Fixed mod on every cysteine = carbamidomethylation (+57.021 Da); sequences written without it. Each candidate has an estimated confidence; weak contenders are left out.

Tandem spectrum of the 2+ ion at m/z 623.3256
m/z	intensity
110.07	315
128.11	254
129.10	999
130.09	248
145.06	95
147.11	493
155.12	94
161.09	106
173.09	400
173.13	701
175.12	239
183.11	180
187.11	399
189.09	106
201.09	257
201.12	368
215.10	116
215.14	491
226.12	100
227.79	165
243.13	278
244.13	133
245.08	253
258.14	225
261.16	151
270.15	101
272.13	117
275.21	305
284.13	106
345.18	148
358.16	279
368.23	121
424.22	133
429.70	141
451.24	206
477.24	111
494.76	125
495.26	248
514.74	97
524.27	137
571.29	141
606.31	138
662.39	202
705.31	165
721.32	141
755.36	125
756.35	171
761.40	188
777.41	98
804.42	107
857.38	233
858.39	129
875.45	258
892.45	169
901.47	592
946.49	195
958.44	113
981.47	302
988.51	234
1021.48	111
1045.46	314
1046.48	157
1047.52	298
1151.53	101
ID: SGLSPANDTGAKK 99%
Mods: none
Theoretical neutral mass: 1244.6361 Da
Mass error: +0.5 ppm
Share of listed intensity explained: 30%
Bonds covered: 6 of 12
Protein: Glycylpeptide N-tetradecanoyltransferase 1 (Nmt1, O70310)
Location: 44-56
Organism: Mus musculus
Precursor neutral mass: 1244.637 Da
Stretches of unproven order: S1-G2, A6-A11
What each peak is:
110.07	315	n/a
128.11	254	n/a
129.10	999	y1-H2O
130.09	248	y1-NH3
145.06	95	b2
147.11	493	y1
155.12	94	n/a
161.09	106	n/a
173.09	400	n/a
173.13	701	n/a
175.12	239	n/a
183.11	180	n/a
187.11	399	n/a
189.09	106	n/a
201.09	257	n/a
201.12	368	n/a
215.10	116	n/a
215.14	491	n/a
226.12	100	n/a
227.79	165	n/a
243.13	278	n/a
244.13	133	n/a
245.08	253	n/a
258.14	225	b3
261.16	151	n/a
270.15	101	n/a
272.13	117	n/a
275.21	305	y2
284.13	106	n/a
345.18	148	b4
358.16	279	n/a
368.23	121	n/a
424.22	133	b5-H2O
429.70	141	n/a
451.24	206	y9++
477.24	111	n/a
494.76	125	y10++
495.26	248	b6-H2O
514.74	97	n/a
524.27	137	n/a
571.29	141	y12-NH3++
606.31	138	n/a
662.39	202	n/a
705.31	165	n/a
721.32	141	n/a
755.36	125	n/a
756.35	171	n/a
761.40	188	n/a
777.41	98	n/a
804.42	107	y8
857.38	233	n/a
858.39	129	n/a
875.45	258	n/a
892.45	169	n/a
901.47	592	y9
946.49	195	n/a
958.44	113	n/a
981.47	302	n/a
988.51	234	y10
1021.48	111	n/a
1045.46	314	n/a
1046.48	157	n/a
1047.52	298	n/a
1151.53	101	n/a

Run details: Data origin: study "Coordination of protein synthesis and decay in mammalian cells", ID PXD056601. Biological source: Mus musculus. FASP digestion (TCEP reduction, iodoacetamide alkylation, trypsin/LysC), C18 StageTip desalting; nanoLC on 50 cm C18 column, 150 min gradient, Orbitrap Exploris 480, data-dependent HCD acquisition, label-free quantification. Digest: trypsin. MS/MS on Orbitrap Exploris 480, fragmentation by HCD.